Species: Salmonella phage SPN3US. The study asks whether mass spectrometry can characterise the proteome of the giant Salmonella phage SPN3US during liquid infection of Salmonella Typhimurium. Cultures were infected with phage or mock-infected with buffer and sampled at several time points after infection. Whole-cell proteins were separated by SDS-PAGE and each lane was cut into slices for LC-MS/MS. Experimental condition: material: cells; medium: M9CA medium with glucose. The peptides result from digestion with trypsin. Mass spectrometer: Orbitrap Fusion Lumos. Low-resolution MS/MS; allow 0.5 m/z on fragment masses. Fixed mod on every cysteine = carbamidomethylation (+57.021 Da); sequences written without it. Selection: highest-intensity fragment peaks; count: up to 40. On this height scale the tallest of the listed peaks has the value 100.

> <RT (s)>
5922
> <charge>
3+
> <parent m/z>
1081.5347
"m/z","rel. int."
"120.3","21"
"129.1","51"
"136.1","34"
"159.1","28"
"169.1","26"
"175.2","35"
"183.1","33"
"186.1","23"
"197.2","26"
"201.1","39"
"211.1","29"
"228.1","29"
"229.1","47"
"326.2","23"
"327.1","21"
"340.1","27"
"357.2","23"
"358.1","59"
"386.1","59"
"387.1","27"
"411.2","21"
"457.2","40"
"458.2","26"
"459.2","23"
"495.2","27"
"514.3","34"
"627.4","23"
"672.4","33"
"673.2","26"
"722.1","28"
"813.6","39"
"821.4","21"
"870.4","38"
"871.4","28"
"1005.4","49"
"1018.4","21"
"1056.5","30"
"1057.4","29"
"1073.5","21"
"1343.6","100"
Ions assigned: y1 = 175.2; y3 = 386.1; y4 = 514.3; y5 = 627.4; y6 = 813.6; y7 = 870.4; y8 = 1056.5; y13^2 = 821.4; y25^3 = 1005.4; b2 = 229.1; b3 = 358.1; b4 = 457.2; b2-18 = 211.1; b3-18 = 340.1; a2 = 201.1; imm W = 159.1
Top hit: EVEVKPTDQMCNGLPVM[Oxidation]EIWGWIKPNR, 0.85; alternatively none of these, 0.15
Modified residues: oxidation on M17
Formula: C143H224N38O42S3
Explained intensity: 45%
Source protein: Putative virion structural protein 23 (SPN3US_0245, G5DEY8)
Species: Salmonella phage
Residues whose order the peaks leave open: E1-V2, K5-L14, P15-I19, P25-N26